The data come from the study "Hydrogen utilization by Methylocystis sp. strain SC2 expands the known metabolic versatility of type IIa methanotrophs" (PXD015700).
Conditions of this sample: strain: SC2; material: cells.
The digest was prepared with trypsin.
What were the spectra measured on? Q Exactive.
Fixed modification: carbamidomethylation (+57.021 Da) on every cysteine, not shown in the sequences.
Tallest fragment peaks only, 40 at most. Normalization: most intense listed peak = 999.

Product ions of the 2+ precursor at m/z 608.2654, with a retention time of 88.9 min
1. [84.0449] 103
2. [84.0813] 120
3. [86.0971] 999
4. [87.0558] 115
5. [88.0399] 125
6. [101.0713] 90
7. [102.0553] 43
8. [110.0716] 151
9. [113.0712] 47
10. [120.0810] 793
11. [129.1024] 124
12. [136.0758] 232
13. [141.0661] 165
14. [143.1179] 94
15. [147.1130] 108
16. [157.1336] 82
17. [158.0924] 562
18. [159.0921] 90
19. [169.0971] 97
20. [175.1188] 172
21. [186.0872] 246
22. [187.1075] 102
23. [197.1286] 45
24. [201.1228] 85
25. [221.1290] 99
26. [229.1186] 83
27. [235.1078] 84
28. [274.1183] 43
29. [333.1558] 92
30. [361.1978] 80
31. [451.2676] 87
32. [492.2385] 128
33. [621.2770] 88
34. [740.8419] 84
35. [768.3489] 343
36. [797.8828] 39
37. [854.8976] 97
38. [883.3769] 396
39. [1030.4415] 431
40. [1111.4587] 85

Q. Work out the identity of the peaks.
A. 175.1188 is y(1); 361.1978 is y(2); 492.2385 is y(3); 621.2770 is y(4); 768.3489 is y(5); 883.3769 is y(6); 1030.4415 is y(7); 186.0872 is b(2); 333.1558 is b(3); 87.0558 is a(1); 158.0924 is a(2); 84.0449 is immonium E-H2O; 88.0399 is immonium D; 102.0553 is immonium E; 120.0810 is immonium F; 159.0921 is immonium W

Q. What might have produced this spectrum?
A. NAFDFEMWR (very strong, 99%)

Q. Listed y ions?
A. y1, y2, y3, y4, y5, y6 and y7.

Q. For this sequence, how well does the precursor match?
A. m/z (calc) = 608.2662; error = -1.3 ppm.

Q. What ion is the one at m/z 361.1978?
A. It is y(2) at m/z 361.1978: the last 2 residues (WR), charge 1+.